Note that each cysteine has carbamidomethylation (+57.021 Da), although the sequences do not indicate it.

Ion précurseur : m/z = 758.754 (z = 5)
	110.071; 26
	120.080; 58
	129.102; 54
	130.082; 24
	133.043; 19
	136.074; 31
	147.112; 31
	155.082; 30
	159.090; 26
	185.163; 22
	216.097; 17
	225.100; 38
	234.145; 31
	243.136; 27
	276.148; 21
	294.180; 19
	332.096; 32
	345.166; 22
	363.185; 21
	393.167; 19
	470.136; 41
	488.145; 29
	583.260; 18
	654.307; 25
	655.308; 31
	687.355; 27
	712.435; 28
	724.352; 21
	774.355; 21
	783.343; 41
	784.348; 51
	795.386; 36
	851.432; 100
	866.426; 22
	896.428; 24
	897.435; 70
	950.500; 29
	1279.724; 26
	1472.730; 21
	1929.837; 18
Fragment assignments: 147.112 (y1), 294.180 (y2), 851.432 (y7), 950.500 (y8), 363.185 (y9^3), 243.136 (b2), 129.102 (y1-H2O), 216.097 (int. GTG), 110.071 (immonium H), 120.080 (immonium F), 133.043 (immonium C(cam)), 136.074 (immonium Y)
Candidate sequences:
1. LEQYEGPGFCGPLAPGTGGPFTTCHAHVPPESFFK (prob. 0.60)
Measured neutral mass: 3788.734 Da

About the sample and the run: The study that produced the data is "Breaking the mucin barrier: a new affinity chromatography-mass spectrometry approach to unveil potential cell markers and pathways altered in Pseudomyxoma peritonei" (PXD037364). The study covers Homo sapiens and Trypanosoma cruzi cruzi. The protease here was trypsin. For these measurements the instrument was TripleTOF 6600.